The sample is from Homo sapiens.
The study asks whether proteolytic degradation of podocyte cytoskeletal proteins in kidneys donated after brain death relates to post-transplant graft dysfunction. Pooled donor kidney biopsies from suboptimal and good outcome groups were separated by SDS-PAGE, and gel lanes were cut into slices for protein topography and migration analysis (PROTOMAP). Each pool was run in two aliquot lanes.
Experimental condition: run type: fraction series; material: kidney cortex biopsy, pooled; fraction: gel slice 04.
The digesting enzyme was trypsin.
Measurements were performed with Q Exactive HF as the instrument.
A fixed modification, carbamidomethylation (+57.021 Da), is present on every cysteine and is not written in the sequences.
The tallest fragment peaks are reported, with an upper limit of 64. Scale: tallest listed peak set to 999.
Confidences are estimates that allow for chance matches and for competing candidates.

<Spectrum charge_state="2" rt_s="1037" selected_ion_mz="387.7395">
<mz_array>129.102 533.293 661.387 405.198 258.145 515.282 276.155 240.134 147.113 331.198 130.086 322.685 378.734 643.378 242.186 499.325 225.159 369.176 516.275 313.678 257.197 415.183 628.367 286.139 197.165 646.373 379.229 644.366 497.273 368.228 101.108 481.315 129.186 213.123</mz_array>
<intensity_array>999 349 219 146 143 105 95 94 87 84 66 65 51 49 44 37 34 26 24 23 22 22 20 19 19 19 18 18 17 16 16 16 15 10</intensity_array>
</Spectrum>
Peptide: IKSGLEK
Assignment confidence: 55%
Runners-up: LKGLSEK [5%]; other [40%]
The evidence is split between these peptides.
Precursor neutral mass: 773.464 Da
Peak annotations for the leading candidate:
y1-H2O: 129.102
y5: 533.293
y6: 661.387
y2-H2O: 258.145
y5-H2O: 515.282
y2: 276.155
y1: 147.113
y6²⁺: 331.198
y1-NH3: 130.086
y6-NH3²⁺: 322.685
prec-H2O²⁺: 378.734
y6-H2O: 643.378
b2: 242.186
b5: 499.325
b2-NH3: 225.159
b6: 628.367
prec-NH3²⁺: 379.229
y6-NH3: 644.366
b4-H2O: 368.228
imm K: 101.108
b5-H2O: 481.315